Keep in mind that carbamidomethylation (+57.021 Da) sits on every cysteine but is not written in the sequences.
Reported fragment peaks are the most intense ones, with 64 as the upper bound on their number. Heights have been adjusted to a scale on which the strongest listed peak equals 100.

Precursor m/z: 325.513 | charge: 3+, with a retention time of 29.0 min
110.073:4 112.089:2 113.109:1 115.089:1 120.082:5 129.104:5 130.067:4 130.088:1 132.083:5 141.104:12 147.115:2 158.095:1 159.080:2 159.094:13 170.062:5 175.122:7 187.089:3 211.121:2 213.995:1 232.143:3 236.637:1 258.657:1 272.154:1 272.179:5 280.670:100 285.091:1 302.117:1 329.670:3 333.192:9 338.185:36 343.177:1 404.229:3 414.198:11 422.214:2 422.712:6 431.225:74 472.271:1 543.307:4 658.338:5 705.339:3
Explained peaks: {"175.122": "y1 +R", "232.143": "y2 +G", "333.192": "y3 +T", "280.670": "y5++ +AR", "338.185": "y6++ +D", "431.225": "y7++ +W", "158.095": "y1-NH3", "472.271": "y4-NH3", "236.637": "y4-NH3++", "543.307": "y5-NH3", "272.154": "y5-NH3++", "658.338": "y6-NH3", "329.670": "y6-NH3++", "422.712": "y7-NH3++", "272.179": "a2", "159.080": "int(TG)", "302.117": "int(WD)", "343.177": "int(DAR)", "112.089": "R-NH3 immonium", "159.094": "W immonium"}
Candidate: LWDARTGR
Confidence in the match: almost certain
Other contenders: none close
Calculated monoisotopic mass: 973.5094 Da | Share of listed intensity explained: 79% | Bonds covered: 6 of 7 | From protein: Angio-associated migratory cell protein (AAMP, Q13685) | Location: 384-391 | Species: Homo sapiens | Residues whose order the peaks leave open: A4-R5

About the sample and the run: Organism of origin: Homo sapiens. The sample was digested using trypsin. The method of fragmentation was HCD.